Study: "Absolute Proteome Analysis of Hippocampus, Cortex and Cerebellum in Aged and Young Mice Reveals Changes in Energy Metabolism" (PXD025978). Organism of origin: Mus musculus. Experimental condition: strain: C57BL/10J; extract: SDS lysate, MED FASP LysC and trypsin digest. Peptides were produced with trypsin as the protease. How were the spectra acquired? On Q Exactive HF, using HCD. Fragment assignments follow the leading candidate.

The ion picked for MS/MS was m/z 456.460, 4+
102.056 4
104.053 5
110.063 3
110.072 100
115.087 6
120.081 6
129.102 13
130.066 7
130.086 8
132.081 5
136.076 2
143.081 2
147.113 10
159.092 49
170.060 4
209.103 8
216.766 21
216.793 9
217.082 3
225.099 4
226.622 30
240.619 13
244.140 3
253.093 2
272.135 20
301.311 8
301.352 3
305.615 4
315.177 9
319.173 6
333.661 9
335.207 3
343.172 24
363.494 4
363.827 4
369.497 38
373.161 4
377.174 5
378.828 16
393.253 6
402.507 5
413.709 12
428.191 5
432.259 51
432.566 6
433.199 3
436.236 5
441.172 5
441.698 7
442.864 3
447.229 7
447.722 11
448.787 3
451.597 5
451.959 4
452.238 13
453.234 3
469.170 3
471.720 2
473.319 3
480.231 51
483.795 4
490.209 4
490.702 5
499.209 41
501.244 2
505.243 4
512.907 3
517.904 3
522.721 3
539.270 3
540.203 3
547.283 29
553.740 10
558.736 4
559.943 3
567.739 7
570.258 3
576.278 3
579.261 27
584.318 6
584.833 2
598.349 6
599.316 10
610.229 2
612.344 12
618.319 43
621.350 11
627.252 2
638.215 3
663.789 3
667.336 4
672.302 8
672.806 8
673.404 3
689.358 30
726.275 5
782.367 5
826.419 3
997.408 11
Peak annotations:
102.056,immonium E
110.072,immonium H
115.087,int. AA-CO
143.081,int. AA
159.092,immonium W
209.103,int. AH
217.082,int. SE
225.099,int. DH-CO
240.619,b4²⁺
244.140,a2
253.093,int. DH
272.135,b2
315.177,a3
333.661,b5²⁺
343.172,b3
377.174,b6²⁺
378.828,b9³⁺
402.507,b10³⁺
413.709,y8²⁺
432.259,y4
441.698,b7²⁺
451.959,prec-H2O⁴⁺
452.238,a4
469.170,int. SEDH
480.231,b4
490.209,b8-H2O²⁺
499.209,b8²⁺
517.904,y14³⁺
547.283,y5
558.736,b9-H2O²⁺
567.739,b9²⁺
570.258,y11-H2O²⁺
579.261,y11²⁺
618.319,y6
663.789,y12-NH3²⁺
672.302,y12²⁺
672.806,y12²⁺ M+1
689.358,y7
826.419,y8
997.408,b8
Possible identities:
1. RDAHWSEDHAADSRGL, probability 0.99
Formula: C75H111N27O27
Calculated mass: 1821.8143 Da
Source protein: ADP-ribose pyrophosphatase, mitochondrial (Nudt9, Q8BVU5)
Position in protein: 335-350
Organism: Mus musculus
Order taken from the database: R1-D2, S13-L16